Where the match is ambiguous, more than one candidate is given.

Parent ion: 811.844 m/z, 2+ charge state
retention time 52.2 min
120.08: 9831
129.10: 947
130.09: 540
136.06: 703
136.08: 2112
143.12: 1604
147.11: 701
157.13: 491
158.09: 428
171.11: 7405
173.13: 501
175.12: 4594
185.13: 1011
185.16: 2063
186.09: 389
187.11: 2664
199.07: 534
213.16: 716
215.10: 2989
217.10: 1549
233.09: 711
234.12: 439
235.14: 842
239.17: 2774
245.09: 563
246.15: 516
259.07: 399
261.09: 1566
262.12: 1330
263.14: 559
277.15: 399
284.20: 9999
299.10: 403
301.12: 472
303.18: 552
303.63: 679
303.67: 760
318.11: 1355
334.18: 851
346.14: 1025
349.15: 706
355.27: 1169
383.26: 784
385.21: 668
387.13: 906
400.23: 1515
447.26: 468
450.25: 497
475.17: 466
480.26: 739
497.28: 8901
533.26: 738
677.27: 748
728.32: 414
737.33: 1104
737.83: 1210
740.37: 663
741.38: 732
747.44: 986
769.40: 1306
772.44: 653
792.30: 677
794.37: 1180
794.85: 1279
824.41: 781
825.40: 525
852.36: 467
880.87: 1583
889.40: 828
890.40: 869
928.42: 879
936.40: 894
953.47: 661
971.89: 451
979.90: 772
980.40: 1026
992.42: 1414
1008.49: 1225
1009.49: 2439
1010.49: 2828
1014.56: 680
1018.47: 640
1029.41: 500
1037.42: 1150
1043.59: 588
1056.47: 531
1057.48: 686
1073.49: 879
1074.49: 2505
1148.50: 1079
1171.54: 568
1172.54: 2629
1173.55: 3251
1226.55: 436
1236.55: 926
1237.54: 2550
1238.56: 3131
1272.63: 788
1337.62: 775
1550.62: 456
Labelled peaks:
y1 +K: 147.11
y5: 677.27
y6 +D: 792.30
y8 +TV: 992.42
y10 +GV: 1148.50
b2 +DV: 215.10
b3 +M: 346.14
y1-H2O: 129.10
y1-NH3: 130.09
b9-H2O: 928.42
a2: 187.11
What it could be: {"DVMEGVTVDDHM[Oxidation]MK": "45%", "DVMEGVTVDDHMM[Oxidation]K": "45%"}
Same sequence; the site is what is uncertain.
Protein match: DBIRD complex subunit ZNF326 (ZNF326, Q5BKZ1)
Location: 388-401
Observed mass: 1621.673 Da

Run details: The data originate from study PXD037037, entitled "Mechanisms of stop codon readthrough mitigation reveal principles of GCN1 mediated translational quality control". The study covers Caenorhabditis elegans and Homo sapiens. The peptides come from proteins digested with trypsin. For these measurements the instrument was Q Exactive HF and fragmentation was done by HCD.